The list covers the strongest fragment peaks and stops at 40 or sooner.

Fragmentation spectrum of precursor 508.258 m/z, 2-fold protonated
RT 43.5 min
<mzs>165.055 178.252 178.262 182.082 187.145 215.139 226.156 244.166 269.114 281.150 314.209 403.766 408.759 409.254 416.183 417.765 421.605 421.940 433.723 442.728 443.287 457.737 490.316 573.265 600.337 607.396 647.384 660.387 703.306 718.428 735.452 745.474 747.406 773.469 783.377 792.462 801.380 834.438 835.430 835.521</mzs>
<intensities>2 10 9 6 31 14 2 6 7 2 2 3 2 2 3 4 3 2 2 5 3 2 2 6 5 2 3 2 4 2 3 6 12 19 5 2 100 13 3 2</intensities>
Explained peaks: 182.082 y1, 187.145 a2, 215.139 b2, 244.166 a3, 269.114 y2, 416.183 y3, 457.737 y8(2+), 600.337 b6, 747.406 b7, 783.377 y7-18, 801.380 y7, 834.438 b8
Top hit: TIGKEAFSY [0.99]
PTMs: none | Formula: C47H70N10O15 | Calculated mass: 1014.5022 Da | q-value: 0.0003

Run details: Sample source (organism): Homo sapiens. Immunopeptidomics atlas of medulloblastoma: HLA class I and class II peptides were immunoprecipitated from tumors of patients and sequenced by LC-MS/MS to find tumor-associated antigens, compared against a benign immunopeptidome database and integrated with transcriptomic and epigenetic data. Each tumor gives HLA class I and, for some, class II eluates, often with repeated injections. Tissue lysed in CHAPS buffer; HLA-I (W6/32) and HLA-II (Tü39/L243) immunoaffinity purification, TFA elution, ultrafiltration; some ZipTip C18 desalted, others direct injection; label-free DDA on Orbitrap Fusion Lumos. Experimental condition: material: brain tumor tissue; clinical group: medulloblastoma; extract: HLA class I immunoprecipitation (W6/32). No protease digestion was performed before the peptides were measured. For these measurements the instrument was Orbitrap Fusion Lumos and fragmentation was done by CID.